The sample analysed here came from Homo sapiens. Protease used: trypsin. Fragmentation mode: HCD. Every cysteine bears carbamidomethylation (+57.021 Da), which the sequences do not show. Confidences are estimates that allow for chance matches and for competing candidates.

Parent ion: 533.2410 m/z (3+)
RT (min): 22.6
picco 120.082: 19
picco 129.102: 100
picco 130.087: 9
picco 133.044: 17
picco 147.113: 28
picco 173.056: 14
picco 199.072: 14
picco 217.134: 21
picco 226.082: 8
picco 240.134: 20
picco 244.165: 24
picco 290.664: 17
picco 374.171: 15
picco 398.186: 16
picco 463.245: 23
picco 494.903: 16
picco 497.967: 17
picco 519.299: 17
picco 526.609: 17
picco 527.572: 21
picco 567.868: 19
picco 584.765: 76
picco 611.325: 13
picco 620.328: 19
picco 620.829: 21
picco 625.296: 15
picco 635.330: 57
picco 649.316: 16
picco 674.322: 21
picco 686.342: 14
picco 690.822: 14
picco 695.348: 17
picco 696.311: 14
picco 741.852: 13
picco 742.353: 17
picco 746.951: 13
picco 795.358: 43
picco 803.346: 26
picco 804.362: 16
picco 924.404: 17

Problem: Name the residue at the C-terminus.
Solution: Lysine, K.

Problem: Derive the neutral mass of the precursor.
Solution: 1596.701 Da, found by subtracting 1.00728 from the m/z and multiplying the difference by 3.

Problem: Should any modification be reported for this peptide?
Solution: Affirmative: deamidation on N1.

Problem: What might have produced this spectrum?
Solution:
#1 N(+0.98)GEKPFECTACRK - 99%

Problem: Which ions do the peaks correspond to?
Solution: 147.113: y1 | 463.245: y3 | 635.330: y5 | 795.358: y6 | 398.186: y6^2 | 924.404: y7 | 584.765: y9^2 | 741.852: y12^2 | 494.903: y12^3 | 173.056: b2 | 674.322: b6 | 129.102: y1-H2O | 130.087: y1-NH3 | 527.572: precursor-NH3^3 | 374.171: internal-PFE | 120.082: imm. F | 133.044: imm. C(cam) | 742.353: y12^2 isotope